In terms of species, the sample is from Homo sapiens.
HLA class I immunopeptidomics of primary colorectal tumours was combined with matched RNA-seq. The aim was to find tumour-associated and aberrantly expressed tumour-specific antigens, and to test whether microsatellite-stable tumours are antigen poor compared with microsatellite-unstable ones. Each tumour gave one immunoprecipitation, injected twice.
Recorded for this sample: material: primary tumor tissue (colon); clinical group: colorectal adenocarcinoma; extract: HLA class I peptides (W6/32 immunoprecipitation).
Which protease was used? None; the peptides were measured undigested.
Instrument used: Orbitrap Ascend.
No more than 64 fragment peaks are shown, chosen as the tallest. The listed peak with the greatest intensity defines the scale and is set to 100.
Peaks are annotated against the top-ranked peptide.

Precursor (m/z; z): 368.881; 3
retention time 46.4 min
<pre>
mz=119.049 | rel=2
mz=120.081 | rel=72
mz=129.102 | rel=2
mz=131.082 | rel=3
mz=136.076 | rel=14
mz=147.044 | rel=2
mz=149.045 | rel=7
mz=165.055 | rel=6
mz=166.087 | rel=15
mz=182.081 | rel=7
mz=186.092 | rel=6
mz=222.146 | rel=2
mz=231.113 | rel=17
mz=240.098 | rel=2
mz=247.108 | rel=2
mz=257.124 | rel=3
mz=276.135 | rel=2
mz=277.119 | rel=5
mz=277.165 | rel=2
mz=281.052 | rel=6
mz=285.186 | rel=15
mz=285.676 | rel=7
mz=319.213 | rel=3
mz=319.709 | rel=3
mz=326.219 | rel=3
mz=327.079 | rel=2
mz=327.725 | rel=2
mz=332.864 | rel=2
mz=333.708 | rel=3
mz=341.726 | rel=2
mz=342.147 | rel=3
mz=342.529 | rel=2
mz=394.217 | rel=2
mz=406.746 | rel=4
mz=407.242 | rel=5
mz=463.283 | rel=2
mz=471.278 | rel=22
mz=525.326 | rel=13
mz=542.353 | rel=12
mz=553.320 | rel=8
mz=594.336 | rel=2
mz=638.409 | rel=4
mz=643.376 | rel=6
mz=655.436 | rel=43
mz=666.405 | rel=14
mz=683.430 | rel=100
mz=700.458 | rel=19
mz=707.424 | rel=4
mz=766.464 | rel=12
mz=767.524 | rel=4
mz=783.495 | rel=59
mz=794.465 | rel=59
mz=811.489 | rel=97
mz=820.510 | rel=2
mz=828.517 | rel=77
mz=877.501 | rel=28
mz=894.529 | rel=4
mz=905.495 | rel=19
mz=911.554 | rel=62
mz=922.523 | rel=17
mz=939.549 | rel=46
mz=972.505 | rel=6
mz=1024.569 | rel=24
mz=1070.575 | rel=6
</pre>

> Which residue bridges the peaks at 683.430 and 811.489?
The peaks are 128.059 apart, matching glutamine (Q) with residue mass 128.059.

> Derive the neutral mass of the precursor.
M = (m/z − 1.00728) × 3 = 1103.621 Da.

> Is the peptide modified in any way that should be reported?
Negative.

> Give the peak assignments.
166.087  y1 +F
471.278  b4
285.676  b5 2+ +V
683.430  b6 +L
811.489  b7 +Q
939.549  b8 +Q
276.135  y2-H2O
277.119  y2-NH3
553.320  b5-NH3
277.165  b5-NH3 2+
666.405  b6-NH3
333.708  b6-NH3 2+
794.465  b7-NH3
922.523  b8-NH3
131.082  a2
655.436  a6
783.495  a7
911.554  a8
257.124  internal QQ
120.081  imm(F)

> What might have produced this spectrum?
#1 SARRVLQQF	almost certain, 99%